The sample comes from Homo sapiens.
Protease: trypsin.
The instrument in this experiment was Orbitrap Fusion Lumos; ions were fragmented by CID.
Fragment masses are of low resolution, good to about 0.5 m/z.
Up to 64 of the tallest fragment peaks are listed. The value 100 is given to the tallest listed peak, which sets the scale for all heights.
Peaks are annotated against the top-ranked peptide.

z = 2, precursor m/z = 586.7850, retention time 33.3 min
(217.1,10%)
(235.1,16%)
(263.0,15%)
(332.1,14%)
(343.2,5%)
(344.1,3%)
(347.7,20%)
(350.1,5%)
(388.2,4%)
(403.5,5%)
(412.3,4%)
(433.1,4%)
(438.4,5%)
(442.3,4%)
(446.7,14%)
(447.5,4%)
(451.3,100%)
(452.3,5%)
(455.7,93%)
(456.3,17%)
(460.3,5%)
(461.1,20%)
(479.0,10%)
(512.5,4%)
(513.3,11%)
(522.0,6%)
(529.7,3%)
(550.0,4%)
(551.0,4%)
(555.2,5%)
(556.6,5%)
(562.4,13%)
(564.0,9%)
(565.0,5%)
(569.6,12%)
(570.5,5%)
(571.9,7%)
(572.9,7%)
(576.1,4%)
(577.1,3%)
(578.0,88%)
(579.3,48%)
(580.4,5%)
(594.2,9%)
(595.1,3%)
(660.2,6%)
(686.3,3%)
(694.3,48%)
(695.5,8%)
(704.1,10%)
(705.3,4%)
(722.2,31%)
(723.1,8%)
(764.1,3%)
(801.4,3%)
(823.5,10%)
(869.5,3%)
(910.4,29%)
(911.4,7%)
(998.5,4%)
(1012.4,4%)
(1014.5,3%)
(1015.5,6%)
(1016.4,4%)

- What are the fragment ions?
  235.1 is a2, 263.0 is b2, 332.1 is b3-18, 350.1 is b3, 412.3 is y4^2, 446.7 is y5-18^2, 451.3 is y1, 452.3 is y1 isotope, 455.7 is y5^2, 461.1 is b4-18, 479.0 is b4, 562.4 is y2-17, 576.1 is b5-18, 578.0 is precursor-18^2, 579.3 is y2, 580.4 is y2 isotope, 594.2 is b5, 595.1 is b5 isotope, 694.3 is y3, 695.5 is y3 isotope, 704.1 is b6-18, 722.2 is b6, 723.1 is b6 isotope, 823.5 is y4, 910.4 is y5, 911.4 is y5 isotope

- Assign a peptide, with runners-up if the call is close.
  C(+45.99)ISEDQK(+304.21)
Match confidence: 0.99

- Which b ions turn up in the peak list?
  b2, b3, b4, b5 and b6.

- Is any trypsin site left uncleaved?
  No site was missed.

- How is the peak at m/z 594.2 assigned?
  m/z 594.2 is identified as b5, representing the first 5 residues (CISED), charge 1+.